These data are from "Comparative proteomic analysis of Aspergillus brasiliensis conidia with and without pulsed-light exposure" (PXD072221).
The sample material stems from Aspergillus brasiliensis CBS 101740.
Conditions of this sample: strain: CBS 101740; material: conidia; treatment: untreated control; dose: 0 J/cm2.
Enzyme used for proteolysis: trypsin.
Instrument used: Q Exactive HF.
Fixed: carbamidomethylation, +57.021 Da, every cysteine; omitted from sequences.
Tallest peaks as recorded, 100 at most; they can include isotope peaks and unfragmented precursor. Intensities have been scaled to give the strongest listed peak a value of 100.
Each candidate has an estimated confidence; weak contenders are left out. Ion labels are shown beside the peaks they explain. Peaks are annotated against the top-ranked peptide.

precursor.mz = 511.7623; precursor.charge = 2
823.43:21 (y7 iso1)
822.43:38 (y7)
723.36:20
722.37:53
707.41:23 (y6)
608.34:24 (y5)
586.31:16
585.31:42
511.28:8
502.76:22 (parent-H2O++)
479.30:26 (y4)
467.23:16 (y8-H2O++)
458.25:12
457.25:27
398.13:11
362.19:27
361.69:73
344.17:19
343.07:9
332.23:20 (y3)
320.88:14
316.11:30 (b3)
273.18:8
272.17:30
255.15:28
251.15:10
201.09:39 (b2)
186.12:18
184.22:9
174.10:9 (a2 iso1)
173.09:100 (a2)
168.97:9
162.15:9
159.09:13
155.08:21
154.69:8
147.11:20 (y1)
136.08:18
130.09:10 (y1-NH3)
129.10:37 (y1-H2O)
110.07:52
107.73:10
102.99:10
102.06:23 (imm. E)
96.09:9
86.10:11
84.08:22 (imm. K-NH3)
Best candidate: AEDVEFGKK 99%
Mods: none; Elemental formula: C45H71N11O16; Calculated mass: 1021.5080 Da; Mass error: +2.0 ppm; Share of listed intensity explained: 44%; Backbone bonds with an ion: 6 of 8; Neutral mass: 1021.510 Da